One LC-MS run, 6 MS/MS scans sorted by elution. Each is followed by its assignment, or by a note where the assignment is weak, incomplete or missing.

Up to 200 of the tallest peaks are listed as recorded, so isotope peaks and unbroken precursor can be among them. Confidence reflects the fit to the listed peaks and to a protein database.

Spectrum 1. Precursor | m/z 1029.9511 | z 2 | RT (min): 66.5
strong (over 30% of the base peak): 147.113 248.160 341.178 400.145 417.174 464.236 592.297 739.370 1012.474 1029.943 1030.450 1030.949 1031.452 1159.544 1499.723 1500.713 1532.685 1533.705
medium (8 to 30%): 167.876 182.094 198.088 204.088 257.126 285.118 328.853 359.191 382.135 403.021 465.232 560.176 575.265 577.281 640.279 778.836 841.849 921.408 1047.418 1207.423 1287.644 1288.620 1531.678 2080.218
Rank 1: [Delta:H(2)C(2)]-NGSDC[Carbamidomethyl]PDKFC[Carbamidomethyl]LFQSETK
Match confidence: 0.90
Error: +2.6 ppm; Protein: Lactotransferrin (LTF, P02788); Position in protein: 642-658; Precursor neutral mass: 2057.888 Da
Labelled peaks: 147.113: y1; 198.088: b2; 248.160: y2; 257.126: a3; 285.118: b3; 359.191: y3-H2O; 382.135: b4-H2O; 400.145: b4; 464.236: y4; 560.176: b5; 575.265: y5-NH3; 592.297: y5; 739.370: y6; 841.849: b14++; 1012.474: y8; 1029.943: parent++; 1030.450: parent++ iso1; 1030.949: parent++ iso2; 1031.452: parent++ iso3; 1047.418: b9; 1159.544: y9; 1287.644: y10; 1499.723: y12

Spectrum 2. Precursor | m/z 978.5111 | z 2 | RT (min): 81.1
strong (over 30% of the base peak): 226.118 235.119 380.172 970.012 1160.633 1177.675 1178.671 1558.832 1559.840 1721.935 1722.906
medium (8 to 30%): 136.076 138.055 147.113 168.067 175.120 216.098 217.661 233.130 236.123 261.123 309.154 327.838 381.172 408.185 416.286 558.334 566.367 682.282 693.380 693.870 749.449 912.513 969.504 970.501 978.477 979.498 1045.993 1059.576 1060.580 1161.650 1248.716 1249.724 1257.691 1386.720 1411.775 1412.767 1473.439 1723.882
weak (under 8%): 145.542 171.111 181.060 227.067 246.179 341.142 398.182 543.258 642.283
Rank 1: HPYFYAPELLFFAK[Carbamidomethyl]R
Match confidence: 0.30
Alternative assignments: HPYFYAPE[Carbamidomethyl]LLFFAKR 0.10
Precursor neutral mass: 1955.008 Da
Labelled peaks under the best match: 136.076: Y immonium; 175.120: y1; 233.130: internal PY-CO; 235.119: b2; 236.123: b2 iso1; 261.123: internal PY; 380.172: b3-H2O; 381.172: b3-H2O iso1; 398.182: b3; 969.504: parent-H2O++; 970.012: parent-NH3++; 1160.633: y9-NH3; 1177.675: y9; 1178.671: y9 iso1; 1248.716: y10; 1249.724: y10 iso1; 1411.775: y11; 1412.767: y11 iso1; 1558.832: y12; 1559.840: y12 iso1

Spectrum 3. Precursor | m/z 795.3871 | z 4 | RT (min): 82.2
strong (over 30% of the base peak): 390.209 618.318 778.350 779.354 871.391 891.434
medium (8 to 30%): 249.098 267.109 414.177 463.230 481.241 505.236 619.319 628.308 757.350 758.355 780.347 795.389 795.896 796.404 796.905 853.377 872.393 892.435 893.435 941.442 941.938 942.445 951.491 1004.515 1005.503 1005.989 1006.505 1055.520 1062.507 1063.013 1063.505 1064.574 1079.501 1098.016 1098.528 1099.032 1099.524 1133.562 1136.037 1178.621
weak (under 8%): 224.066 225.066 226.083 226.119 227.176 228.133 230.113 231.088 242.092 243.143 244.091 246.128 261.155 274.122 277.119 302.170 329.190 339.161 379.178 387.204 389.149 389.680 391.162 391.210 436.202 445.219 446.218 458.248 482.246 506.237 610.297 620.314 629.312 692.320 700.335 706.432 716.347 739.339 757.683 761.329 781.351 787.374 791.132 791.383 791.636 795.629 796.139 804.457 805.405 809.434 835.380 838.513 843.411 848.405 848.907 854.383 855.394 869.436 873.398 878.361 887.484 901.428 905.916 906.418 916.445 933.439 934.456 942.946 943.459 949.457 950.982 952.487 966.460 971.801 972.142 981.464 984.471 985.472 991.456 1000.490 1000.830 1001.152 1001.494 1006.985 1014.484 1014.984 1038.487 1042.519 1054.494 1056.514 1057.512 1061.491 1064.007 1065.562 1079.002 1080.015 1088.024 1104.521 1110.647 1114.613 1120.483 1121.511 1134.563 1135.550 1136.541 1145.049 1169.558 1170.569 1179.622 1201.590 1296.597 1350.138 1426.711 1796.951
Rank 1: [Acetyl]-HSTIFENLANKADRDQYELLC[Carbamidomethyl]LDNTR
Match confidence: 0.90
Error: +1.4 ppm; Protein: Serotransferrin (TF, P02787); Position in protein: 226-251; Precursor neutral mass: 3177.519 Da
Labelled peaks: 226.083: internal EN-H2O; 227.176: internal LL; 228.133: internal NL; 243.143: internal NK; 244.091: internal EN; 246.128: internal LC[Carbamidomethyl]-CO; 249.098: b2-H2O; 267.109: b2; 274.122: internal LC[Carbamidomethyl]; 277.119: internal FE; 302.170: internal STI; 379.178: b6++; 387.204: internal LLC[Carbamidomethyl]; 389.149: internal C[Carbamidomethyl]LD; 389.680: y6++; 390.209: y3; 391.162: internal FEN; 391.210: y3 iso1; 436.202: b7++; 446.218: y7++; 463.230: b4-H2O; 481.241: b4; 482.246: b4 iso1; 505.236: y4; 506.237: y4 iso1; 610.297: b5-H2O; 618.318: y5; 619.319: y5 iso1; 628.308: b5; 629.312: b5 iso1; 739.339: b6-H2O; 757.350: b6; 758.355: b6 iso1; 761.329: y6-NH3; 778.350: y6; 779.354: y6 iso1; 791.132: parent-NH3++++; 791.383: parent-NH3++++ iso1; 791.636: parent-NH3++++ iso2; 795.389: parent++++; 848.405: y13++; 848.907: y13++ iso1; 853.377: b7-H2O; 854.383: b7-H2O iso1; 871.391: b7; 872.393: b7 iso1; 873.398: b7 iso2; 891.434: y7; 892.435: y7 iso1; 893.435: y7 iso2; 905.916: y14++; 906.418: y14++ iso1; 933.439: b16-NH3++; 941.442: y15++; 941.938: y15++ iso1; 942.445: y15++ iso2; 942.946: y15++ iso3; 966.460: b8-H2O; 984.471: b8; 985.472: b8 iso1; 1000.490: y25+++; 1000.830: y25+++ iso1; 1004.515: y8; 1005.503: y16++; 1014.484: b17-H2O++; 1014.984: b17-H2O++ iso1; 1038.487: b9-NH3; 1055.520: b9; 1056.514: b9 iso1; 1057.512: b9 iso2; 1062.507: y17++; 1063.013: y17++ iso1; 1063.505: y17++ iso2; 1064.007: y17++ iso3; 1079.002: b18-H2O++; 1079.501: b18-NH3++; 1088.024: b18++; 1098.016: y18++; 1133.562: y9; 1134.563: y9 iso1; 1135.550: b19-H2O++; 1136.037: b19-NH3++; 1136.541: b19-NH3++ iso1; 1169.558: b10; 1170.569: b10 iso1

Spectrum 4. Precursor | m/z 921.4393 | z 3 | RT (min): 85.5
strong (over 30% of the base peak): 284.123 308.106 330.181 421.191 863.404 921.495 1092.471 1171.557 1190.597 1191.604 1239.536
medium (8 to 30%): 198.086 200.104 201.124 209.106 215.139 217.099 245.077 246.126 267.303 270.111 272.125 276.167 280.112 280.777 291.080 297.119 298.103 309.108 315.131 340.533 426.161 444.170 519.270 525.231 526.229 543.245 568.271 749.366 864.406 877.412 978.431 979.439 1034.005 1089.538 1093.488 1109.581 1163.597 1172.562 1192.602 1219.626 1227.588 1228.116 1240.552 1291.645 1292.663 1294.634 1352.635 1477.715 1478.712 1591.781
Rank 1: no confident match
Precursor neutral mass: 2761.296 Da

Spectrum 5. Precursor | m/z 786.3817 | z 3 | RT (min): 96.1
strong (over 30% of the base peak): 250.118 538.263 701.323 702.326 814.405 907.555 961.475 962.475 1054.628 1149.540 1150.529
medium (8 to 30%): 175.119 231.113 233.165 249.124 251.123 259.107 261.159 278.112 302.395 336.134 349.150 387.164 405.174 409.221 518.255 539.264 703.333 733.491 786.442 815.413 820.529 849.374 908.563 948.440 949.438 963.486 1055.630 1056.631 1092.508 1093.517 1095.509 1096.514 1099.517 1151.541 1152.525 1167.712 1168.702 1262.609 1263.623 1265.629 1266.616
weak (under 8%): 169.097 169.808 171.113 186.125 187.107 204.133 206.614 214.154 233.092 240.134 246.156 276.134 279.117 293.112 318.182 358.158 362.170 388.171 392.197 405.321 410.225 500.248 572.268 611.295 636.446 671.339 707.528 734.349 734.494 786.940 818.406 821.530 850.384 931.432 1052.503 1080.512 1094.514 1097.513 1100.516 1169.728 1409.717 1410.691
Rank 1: NYAEAK[Carbamidomethyl]DVFLGMFLYEYAR
Match confidence: 0.50
Alternative assignments: NYAE[Carbamidomethyl]AKDVFLGMFLYEYAR 0.20; NYAEAKD[Carbamidomethyl]VFLGMFLYEYAR 0.05
Precursor neutral mass: 2356.123 Da
Labelled peaks under the best match: 171.113: internal LG; 175.119: y1; 233.165: internal FL-CO; 246.156: y2; 250.118: a2; 251.123: internal MF-CO; 261.159: internal FL; 278.112: b2; 279.117: internal MF; 293.112: internal YE; 318.182: internal FLG; 349.150: b3; 362.170: internal DVF; 392.197: y3-NH3; 409.221: y3; 410.225: y3 iso1; 538.263: y4; 539.264: y4 iso1; 701.323: y5; 702.326: y5 iso1; 703.333: y5 iso2; 734.349: b6; 814.405: y6; 815.413: y6 iso1; 849.374: b7; 850.384: b7 iso1; 948.440: b8; 949.438: b8 iso1; 961.475: y7; 962.475: y7 iso1; 963.486: y7 iso2; 1092.508: y8; 1093.517: y8 iso1; 1094.514: y8 iso2; 1095.509: b9; 1096.514: b9 iso1; 1097.513: b9 iso2; 1149.540: y9; 1262.609: y10; 1263.623: y10 iso1; 1265.629: b11

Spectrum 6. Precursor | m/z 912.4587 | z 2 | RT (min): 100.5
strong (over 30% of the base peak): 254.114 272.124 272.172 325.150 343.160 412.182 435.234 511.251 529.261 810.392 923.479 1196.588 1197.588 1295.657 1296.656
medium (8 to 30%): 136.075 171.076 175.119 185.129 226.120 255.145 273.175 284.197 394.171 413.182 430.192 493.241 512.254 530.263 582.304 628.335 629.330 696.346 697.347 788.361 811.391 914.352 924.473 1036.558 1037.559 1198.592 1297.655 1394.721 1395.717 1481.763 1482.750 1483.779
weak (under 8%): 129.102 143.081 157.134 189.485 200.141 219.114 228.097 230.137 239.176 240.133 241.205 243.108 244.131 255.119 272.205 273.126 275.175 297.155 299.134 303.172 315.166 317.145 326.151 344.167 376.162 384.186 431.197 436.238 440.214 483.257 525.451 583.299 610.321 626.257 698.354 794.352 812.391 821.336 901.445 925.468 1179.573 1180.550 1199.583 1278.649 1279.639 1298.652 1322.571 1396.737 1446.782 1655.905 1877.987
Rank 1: [Delta:H(2)C(2)]-SGTASVVC[Carbamidomethyl]LLNNFYPR
Match confidence: 0.85
Error: -0.4 ppm; Precursor neutral mass: 1822.903 Da
Labelled peaks: 136.075: Y immonium; 143.081: a2; 171.076: b2; 175.119: y1; 244.131: a3; 254.114: b3-H2O; 255.119: b3-H2O iso1; 255.145: y2-NH3; 272.124: b3; 272.172: y2; 273.126: b3 iso1; 273.175: y2 iso1; 315.166: a4; 317.145: internal GTAS; 325.150: b4-H2O; 326.151: b4-H2O iso1; 343.160: b4; 344.167: b4 iso1; 376.162: internal NNF; 412.182: b5-H2O; 413.182: b5-H2O iso1; 430.192: b5; 431.197: b5 iso1; 435.234: y3; 436.238: y3 iso1; 511.251: b6-H2O; 512.254: b6-H2O iso1; 529.261: b6; 530.263: b6 iso1; 582.304: y4; 610.321: b7-H2O; 628.335: b7; 696.346: y5; 788.361: b8; 810.392: y6; 811.391: y6 iso1; 812.391: y6 iso2; 901.445: b9; 923.479: y7; 1036.558: y8; 1037.559: y8 iso1; 1179.573: y9-NH3; 1196.588: y9; 1197.588: y9 iso1; 1198.592: y9 iso2; 1295.657: y10; 1296.656: y10 iso1; 1297.655: y10 iso2; 1298.652: y10 iso3; 1394.721: y11; 1395.717: y11 iso1; 1481.763: y12

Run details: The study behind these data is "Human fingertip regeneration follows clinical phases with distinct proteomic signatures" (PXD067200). The sample was sourced from Homo sapiens. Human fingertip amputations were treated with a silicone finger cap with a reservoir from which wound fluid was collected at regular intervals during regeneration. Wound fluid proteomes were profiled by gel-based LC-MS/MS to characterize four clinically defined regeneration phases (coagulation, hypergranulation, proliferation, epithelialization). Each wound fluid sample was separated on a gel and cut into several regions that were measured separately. Sample conditions: material: wound fluid; clinical group: fingertip amputation wound; treatment: silicone finger cap. Proteins were proteolysed with trypsin. The experiment used Q Exactive HF as its mass spectrometer.